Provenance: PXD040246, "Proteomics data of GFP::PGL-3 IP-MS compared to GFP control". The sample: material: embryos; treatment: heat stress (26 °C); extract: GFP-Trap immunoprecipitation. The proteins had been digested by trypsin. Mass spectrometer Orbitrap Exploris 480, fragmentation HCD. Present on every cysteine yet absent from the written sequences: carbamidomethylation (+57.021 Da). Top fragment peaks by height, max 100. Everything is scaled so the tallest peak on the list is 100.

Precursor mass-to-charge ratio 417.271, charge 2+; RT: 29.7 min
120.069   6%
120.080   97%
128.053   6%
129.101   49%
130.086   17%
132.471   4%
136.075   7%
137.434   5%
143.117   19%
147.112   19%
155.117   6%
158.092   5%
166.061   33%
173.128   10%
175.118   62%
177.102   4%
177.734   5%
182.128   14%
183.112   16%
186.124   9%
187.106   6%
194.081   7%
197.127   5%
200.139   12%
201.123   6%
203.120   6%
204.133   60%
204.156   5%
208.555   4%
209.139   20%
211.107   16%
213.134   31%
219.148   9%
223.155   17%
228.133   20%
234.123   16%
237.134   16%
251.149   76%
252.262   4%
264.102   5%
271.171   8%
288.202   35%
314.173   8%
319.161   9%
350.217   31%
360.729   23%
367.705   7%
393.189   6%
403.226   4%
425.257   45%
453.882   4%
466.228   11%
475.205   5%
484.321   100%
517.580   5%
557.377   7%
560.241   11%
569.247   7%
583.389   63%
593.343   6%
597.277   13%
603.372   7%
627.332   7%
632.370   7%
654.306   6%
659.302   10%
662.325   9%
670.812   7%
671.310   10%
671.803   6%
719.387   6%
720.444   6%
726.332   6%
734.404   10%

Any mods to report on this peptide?
No, none to report.

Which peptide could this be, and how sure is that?
1. IHVPVLR - probable

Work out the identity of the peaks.
y1+ at 175.12 | y2+ at 288.20 | y4+ at 484.32 | y5+ at 583.39 | y6+ at 720.44 | y6++ at 360.73 | b2+ at 251.15 | b3+ at 350.22 | y1-NH3+ at 158.09 | y2-NH3+ at 271.17 | a2+ at 223.16

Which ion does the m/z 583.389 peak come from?
m/z 583.389 = y5+; the last 5 residues (VPVLR), charge 1+.